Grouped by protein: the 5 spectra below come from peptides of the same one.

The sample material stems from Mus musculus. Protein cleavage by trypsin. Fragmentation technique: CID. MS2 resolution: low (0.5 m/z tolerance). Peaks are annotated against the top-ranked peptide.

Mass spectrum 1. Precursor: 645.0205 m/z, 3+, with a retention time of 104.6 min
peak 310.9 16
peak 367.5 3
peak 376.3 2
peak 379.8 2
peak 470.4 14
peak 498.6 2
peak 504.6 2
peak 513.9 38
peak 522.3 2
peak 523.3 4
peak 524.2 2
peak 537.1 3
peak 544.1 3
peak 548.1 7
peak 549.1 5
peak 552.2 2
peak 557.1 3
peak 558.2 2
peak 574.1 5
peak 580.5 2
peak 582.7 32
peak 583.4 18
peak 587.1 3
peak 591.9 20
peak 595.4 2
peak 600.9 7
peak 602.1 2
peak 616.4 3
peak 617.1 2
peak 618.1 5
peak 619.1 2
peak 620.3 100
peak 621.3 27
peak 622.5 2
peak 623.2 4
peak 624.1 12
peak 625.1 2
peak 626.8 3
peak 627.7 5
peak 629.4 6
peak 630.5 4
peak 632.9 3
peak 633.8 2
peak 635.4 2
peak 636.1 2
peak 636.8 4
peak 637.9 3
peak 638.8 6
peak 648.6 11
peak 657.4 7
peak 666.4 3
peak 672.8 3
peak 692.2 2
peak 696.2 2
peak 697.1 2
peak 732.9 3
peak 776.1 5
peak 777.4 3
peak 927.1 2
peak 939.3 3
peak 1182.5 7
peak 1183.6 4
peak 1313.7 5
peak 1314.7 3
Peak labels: 376.3 y1; 523.3 y2; 620.3 y3; 310.9 y3(2+); 544.1 b3; 939.3 b6; 470.4 b6(2+); 513.9 b7(2+); 600.9 b9(2+); 1313.7 b10; 657.4 b10(2+); 1182.5 b9-H2O; 591.9 b9-H2O(2+); 621.3 y3 13C; 1183.6 b9-H2O 13C; 1314.7 b10 13C
Interpretation: [+229.1629]-SNITMYSSSLPFK[+229.1629] - 0.99

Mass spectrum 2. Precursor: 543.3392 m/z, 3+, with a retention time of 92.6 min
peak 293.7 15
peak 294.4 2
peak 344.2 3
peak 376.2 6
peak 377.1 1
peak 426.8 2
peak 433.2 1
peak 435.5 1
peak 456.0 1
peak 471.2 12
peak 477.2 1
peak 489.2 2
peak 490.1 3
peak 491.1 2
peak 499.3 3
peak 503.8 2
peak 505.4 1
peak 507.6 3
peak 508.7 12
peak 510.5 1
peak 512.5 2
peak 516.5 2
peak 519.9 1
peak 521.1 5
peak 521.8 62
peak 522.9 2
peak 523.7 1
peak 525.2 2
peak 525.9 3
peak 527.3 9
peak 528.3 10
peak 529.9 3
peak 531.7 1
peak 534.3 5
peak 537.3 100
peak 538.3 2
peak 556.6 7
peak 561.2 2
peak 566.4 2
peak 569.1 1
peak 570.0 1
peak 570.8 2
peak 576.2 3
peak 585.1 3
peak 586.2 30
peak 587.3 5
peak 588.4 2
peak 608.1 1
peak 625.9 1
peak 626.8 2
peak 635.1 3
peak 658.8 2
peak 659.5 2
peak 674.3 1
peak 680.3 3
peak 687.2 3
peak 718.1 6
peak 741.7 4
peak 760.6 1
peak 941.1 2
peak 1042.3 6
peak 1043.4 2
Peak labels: 376.2 y1; 586.2 y3; 293.7 y3(2+); 687.2 y4; 344.2 y4(2+); 527.3 b3; 521.8 b8(2+); 626.8 b10(2+); 499.3 a3; 471.2 b7(2+) or y2-H2O; 537.3 parent-H2O(3+); 377.1 y1 13C; 587.3 y3 13C
Interpretation: [+229.1629]-VPTITEATPIK[+229.1629] - 0.99

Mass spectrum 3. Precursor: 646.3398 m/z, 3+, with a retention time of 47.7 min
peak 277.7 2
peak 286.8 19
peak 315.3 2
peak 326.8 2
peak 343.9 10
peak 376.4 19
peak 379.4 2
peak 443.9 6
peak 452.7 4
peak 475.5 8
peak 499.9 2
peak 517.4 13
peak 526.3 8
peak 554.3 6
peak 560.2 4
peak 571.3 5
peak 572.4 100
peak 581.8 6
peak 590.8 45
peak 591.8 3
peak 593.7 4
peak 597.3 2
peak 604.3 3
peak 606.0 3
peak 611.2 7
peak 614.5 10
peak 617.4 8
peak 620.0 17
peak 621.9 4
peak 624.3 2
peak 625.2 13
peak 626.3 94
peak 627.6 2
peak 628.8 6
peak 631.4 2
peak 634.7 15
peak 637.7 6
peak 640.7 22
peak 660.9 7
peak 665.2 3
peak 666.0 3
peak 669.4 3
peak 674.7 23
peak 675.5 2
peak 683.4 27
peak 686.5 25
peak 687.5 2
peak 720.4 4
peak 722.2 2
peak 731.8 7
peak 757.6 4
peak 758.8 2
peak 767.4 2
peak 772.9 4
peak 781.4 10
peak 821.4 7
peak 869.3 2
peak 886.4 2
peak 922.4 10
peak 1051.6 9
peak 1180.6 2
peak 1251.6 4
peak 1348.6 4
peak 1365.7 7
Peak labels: 376.4 y1; 475.5 y2; 572.4 y3; 286.8 y3(2+); 686.5 y4; 343.9 y4(2+); 757.6 y5; 379.4 y5(2+); 443.9 y6(2+); 560.2 b4; 720.4 b5; 821.4 b6; 922.4 b7; 1051.6 b8; 526.3 b8(2+); 1180.6 b9; 590.8 b9(2+); 1251.6 b10; 626.3 b10(2+); 1365.7 b11; 683.4 b11(2+); 781.4 b13(2+); 452.7 b7-H2O(2+); 517.4 b8-H2O(2+); 581.8 b9-H2O(2+); 617.4 b10-H2O(2+); 674.7 b11-H2O(2+); 640.7 parent-H2O(3+); 687.5 y4 13C; 758.8 y5 13C
Interpretation: [+229.1629]-AASTC[+57.0215]TTEEANPVK[+229.1629] - 0.99

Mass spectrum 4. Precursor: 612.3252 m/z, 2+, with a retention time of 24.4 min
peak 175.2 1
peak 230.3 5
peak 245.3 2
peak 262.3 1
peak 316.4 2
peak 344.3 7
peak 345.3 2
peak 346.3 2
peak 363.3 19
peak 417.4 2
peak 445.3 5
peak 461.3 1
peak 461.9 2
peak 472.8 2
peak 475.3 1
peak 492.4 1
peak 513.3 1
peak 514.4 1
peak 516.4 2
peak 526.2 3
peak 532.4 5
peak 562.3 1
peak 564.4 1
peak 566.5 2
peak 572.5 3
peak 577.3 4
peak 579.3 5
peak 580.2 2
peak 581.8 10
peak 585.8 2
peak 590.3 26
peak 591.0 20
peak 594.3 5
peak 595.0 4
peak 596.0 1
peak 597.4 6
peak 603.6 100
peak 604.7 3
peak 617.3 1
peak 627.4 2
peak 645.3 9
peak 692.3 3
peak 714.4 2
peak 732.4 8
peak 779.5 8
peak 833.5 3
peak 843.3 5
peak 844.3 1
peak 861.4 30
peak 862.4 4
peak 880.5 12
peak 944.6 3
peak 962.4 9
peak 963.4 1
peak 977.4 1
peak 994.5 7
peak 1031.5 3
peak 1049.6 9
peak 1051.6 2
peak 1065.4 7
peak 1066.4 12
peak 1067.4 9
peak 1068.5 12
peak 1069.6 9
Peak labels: 175.2 y1; 363.3 y3; 579.3 y5; 692.3 y6; 779.5 y7; 880.5 y8; 344.3 b1; 445.3 b2; 532.4 b3; 645.3 b4; 732.4 b5; 861.4 b6; 962.4 b7; 1049.6 b8; 346.3 y3-NH3; 944.6 b7-H2O; 1031.5 b8-H2O; 316.4 a1; 417.4 a2; 833.5 a6; 603.6 parent-H2O(2+); 580.2 y5 13C; 862.4 b6 13C; 963.4 b7 13C
Interpretation: [+229.1629]-NTSLSETSR - 0.99

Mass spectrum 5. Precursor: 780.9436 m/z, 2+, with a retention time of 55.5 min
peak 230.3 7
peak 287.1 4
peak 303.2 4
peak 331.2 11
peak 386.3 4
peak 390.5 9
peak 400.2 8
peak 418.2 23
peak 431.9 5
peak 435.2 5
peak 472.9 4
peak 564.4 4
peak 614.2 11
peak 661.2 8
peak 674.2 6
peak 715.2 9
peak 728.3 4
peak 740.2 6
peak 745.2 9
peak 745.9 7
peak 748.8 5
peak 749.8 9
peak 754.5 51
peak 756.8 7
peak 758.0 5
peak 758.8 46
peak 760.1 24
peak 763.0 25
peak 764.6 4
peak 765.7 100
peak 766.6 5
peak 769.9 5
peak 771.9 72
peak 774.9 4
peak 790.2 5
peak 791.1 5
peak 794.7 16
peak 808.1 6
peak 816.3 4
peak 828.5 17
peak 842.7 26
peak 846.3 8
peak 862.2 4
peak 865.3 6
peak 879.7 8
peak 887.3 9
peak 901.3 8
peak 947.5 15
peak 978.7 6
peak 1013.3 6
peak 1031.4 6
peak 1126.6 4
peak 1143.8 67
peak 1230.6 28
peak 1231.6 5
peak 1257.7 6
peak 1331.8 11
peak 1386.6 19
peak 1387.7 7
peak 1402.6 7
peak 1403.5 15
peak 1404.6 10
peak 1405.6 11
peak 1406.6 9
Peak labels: 674.2 y6; 745.2 y7; 846.3 y8; 947.5 y9; 1143.8 y11; 1230.6 y12; 331.2 b1; 418.2 b2; 614.2 b4; 715.2 b5; 816.3 b6; 887.3 b7; 1031.4 b9; 1257.7 b11; 1386.6 b12; 287.1 y2-NH3; 728.3 y7-NH3; 828.5 y8-H2O; 303.2 a1; 400.2 b2-H2O or y3-NH3; 771.9 parent-H2O(2+); 1231.6 y12 13C; 1387.7 b12 13C
Interpretation: [+229.1629]-TSPVTTAGSLLER - 0.99

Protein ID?
480-kDa ankyrinG (Ank3, W6PPR4).